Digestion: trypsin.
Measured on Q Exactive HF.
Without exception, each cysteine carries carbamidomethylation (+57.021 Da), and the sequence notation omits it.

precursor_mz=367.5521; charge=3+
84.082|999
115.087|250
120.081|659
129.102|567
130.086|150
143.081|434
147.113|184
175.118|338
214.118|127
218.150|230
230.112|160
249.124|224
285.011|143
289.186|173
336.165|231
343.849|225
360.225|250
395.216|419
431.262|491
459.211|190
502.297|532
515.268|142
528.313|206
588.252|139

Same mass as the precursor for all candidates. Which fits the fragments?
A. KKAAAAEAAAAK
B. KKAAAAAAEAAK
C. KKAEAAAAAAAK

Candidate C. The b and y ions that match come to 6 for A, 4 for B and 8 for C.

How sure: 0.99
Interpreted peaks: 84.082 imm K-17 | 129.102 b2^2 | 502.297 y6 | 431.262 y5 | 360.225 y4 | 218.150 y2 | 528.313 b5 | 147.113 y1 | 289.186 y3 | 130.086 y1-17 | 214.118 int. AAA